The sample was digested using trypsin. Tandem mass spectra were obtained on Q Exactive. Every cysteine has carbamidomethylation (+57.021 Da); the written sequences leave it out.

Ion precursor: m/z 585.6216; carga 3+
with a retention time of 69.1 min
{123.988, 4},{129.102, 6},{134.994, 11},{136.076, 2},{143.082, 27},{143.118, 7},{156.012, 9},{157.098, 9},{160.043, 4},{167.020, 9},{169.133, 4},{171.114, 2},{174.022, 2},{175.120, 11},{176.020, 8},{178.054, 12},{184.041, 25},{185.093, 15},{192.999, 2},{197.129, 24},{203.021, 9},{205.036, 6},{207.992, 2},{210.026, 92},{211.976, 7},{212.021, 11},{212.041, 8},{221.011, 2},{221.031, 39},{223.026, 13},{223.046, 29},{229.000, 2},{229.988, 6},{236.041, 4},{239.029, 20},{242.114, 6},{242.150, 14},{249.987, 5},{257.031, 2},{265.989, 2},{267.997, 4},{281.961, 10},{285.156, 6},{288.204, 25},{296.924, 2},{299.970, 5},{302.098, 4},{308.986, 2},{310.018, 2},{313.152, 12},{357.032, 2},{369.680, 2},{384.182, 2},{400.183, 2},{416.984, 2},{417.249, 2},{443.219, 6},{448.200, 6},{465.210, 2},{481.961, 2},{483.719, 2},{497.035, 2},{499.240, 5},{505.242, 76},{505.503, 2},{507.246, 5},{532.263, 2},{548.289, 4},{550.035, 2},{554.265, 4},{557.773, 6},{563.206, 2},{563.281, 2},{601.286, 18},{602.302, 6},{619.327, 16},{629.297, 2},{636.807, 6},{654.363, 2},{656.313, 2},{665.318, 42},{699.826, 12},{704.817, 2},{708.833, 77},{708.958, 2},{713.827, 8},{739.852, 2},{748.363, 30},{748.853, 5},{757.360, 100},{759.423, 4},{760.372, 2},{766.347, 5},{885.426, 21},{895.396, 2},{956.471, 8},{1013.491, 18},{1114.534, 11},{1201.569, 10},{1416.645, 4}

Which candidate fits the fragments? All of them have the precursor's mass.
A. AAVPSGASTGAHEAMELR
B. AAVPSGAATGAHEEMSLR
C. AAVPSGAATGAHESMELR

Choice A (AAVPSGASTGAHEAMELR). A count of matched b and y ions gives 22 for A, 11 for B and 13 for C.

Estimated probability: 99%
Annotation: {"175.120": "y1", "288.204": "y2", "417.249": "y3", "548.289": "y4", "619.327": "y5", "748.363": "y6", "885.426": "y7", "443.219": "y7++", "956.471": "y8", "1013.491": "y9", "507.246": "y9++", "1114.534": "y10", "557.773": "y10++", "1201.569": "y11", "601.286": "y11++", "636.807": "y12++", "665.318": "y13++", "1416.645": "y14", "708.833": "y14++", "757.360": "y15++", "505.242": "y15+++", "143.082": "b2", "242.150": "b3", "602.302": "y5-NH3", "656.313": "y13-H2O++", "699.826": "y14-H2O++", "748.853": "y15-NH3++", "143.118": "int(AV-CO)", "157.098": "int(PS-CO)", "169.133": "int(VP-CO)", "171.114": "int(AV)", "185.093": "int(PS)", "197.129": "int(VP)", "242.114": "int(PSG)", "313.152": "int(PSGA)", "400.183": "int(PSGAS)"}